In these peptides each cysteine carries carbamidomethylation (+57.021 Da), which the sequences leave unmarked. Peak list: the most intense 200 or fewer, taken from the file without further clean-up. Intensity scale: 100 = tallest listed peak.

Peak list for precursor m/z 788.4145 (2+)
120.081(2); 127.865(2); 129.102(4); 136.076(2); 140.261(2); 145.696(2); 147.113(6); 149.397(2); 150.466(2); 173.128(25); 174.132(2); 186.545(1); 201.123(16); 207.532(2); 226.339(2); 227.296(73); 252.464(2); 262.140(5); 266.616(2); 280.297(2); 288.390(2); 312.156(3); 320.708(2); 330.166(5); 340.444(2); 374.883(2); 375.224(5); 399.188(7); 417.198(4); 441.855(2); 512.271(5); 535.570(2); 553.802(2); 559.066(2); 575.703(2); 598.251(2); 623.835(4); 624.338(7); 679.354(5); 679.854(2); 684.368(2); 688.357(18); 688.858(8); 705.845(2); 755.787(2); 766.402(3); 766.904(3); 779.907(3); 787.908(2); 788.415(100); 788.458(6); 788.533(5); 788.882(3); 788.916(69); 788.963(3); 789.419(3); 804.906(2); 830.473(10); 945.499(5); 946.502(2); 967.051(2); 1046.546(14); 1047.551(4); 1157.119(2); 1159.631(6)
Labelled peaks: 147.113: y1, 262.140: y2, 375.224: y3, 830.473: y7, 945.499: y8, 1046.546: y9, 1159.631: y10, 623.835: y11(2+), 688.357: y12(2+), 201.123: b2, 330.166: b3, 417.198: b4, 129.102: y1-H2O, 679.354: y12-H2O(2+), 312.156: b3-H2O, 399.188: b4-H2O, 512.271: b5-H2O, 173.128: a2, 779.907: parent-NH3(2+), 788.415: parent(2+), 174.132: a2 isotope, 624.338: y11(2+) isotope, 679.854: y12-H2O(2+) isotope, 688.858: y12(2+) isotope, 946.502: y8 isotope, 1047.551: y9 isotope
Sequence: TVESITDIRADIDK - very high
Modifications: none; Molecular formula: C66H114N18O26; Calculated mass: 1574.8152 Da; Bonds covered: 9 of 13; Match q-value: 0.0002; Source protein: Lysosome-associated membrane glycoprotein 1 (LAMP1, P11279); Protein positions: 138-151; Organism: Homo sapiens; Precursor neutral mass: 1574.814 Da; Order not fixed by the main ion series: T1-V2, I8-D11

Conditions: Organism: Homo sapiens. Proteins were proteolysed with trypsin. Fragment spectra were generated by HCD and measured on Orbitrap Exploris 480.